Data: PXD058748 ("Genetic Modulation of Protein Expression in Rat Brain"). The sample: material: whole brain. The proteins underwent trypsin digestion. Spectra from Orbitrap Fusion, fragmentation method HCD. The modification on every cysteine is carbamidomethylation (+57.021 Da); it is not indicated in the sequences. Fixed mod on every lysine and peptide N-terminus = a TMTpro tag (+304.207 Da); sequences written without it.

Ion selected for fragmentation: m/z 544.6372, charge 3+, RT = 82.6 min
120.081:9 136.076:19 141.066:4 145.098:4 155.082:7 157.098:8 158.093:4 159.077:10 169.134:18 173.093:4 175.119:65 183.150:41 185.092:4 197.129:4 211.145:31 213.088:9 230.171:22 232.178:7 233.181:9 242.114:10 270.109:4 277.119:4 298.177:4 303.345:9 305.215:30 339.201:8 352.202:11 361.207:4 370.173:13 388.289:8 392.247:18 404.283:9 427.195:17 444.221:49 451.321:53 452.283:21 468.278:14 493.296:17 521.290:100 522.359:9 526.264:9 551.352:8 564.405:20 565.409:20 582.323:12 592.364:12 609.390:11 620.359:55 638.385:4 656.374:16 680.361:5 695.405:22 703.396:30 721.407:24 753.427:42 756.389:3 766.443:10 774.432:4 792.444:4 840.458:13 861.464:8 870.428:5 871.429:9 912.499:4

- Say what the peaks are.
  175.12 (y1), 444.22 (y4), 656.37 (y6), 753.43 (y7), 840.46 (y8), 392.25 (b1), 521.29 (b2), 620.36 (b3), 721.41 (b4), 792.44 (b5), 158.09 (y1-NH3), 370.17 (y3-NH3), 427.20 (y4-NH3), 526.26 (y5-NH3), 703.40 (b4-H2O), 774.43 (b5-H2O), 861.46 (b6-H2O), 493.30 (a2), 592.36 (a3), 141.07 (internal AS-H2O), 145.10 (internal TA-CO), 155.08 (internal GP), 157.10 (internal VG), 159.08 (internal AS), 173.09 (internal TA), 183.15 (internal PL-CO), 185.09 (internal SP), 211.15 (internal PL), 213.09 (internal PD), 270.11 (internal GPD), 298.18 (internal SPL), 305.22 (whole tag)

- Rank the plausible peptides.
  SEVTASPLVGPDR
Est. probability: 0.99
Other contenders: n/a

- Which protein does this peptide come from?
  Serine/threonine-protein kinase MARK1 (Mark1, O08678), residues 470 to 482.

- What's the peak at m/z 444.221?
  m/z 444.221 is due to y4, that is, the last 4 residues (GPDR), charge 1+.